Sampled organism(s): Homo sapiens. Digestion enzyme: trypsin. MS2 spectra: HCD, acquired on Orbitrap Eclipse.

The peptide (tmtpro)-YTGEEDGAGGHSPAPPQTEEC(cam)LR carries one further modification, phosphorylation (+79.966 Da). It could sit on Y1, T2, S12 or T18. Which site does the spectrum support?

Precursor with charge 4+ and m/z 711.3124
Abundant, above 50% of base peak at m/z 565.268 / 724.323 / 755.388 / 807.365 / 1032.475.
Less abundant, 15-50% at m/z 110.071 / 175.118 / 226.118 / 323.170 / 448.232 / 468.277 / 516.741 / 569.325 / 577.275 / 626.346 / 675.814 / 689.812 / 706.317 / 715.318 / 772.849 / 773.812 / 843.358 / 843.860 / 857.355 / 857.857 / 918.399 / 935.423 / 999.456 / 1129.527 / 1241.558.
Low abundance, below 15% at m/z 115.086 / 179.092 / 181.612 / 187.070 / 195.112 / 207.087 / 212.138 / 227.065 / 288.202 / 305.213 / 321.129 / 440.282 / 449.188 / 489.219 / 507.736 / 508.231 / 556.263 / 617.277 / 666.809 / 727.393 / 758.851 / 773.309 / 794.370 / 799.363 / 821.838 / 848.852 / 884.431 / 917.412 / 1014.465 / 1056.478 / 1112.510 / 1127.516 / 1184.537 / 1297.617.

S12, not T18, is consistent with y9^2+ at 565.268, y6 at 807.365 and y8 at 1032.475. Ion(s) b2 at 569.325, b3 at 626.346 and b4 at 755.388: match for S12, no match for T2. It is S12, and not Y1, that fits b1 at 468.277, b3 at 626.346 and b4 at 755.388. The modification is located at S12, i.e. (tmtpro)-YTGEEDGAGGHS(ph)PAPPQTEEC(cam)LR.

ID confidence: secure
Fragment annotation: 110.071 (H immonium) | 175.118 (y1) | 187.070 (internal GE) | 195.112 (internal PP) | 226.118 (internal PQ) | 288.202 (y2) | 305.213 (tag ion) | 323.170 (internal PPQ) | 440.282 (a1) | 448.232 (y3) | 468.277 (b1) | 507.736 (y8-18^2+) | 508.231 (y8-17^2+) | 516.741 (y8^2+) | 556.263 (y9-18^2+) | 565.268 (y9^2+) | 569.325 (b2) | 577.275 (y4) | 626.346 (b3) | 689.812 (b11^2+) | 706.317 (y5) | 724.323 (b12-98^2+) | 727.393 (a4) | 755.388 (b4) | 772.849 (b13-98^2+) | 773.309 (b12^2+) | 773.812 (b12^2+ iso1) | 807.365 (y6) | 821.838 (b13^2+) | 857.355 (b14^2+) | 857.857 (b14^2+ iso1) | 884.431 (b5) | 917.412 (y7-18) | 918.399 (y7-17) | 935.423 (y7) | 999.456 (b6) | 1014.465 (y8-18) | 1032.475 (y8) | 1056.478 (b7) | 1112.510 (y9-17) | 1127.516 (b8) | 1129.527 (y9) | 1184.537 (b9) | 1241.558 (b10) | 1297.617 (y11)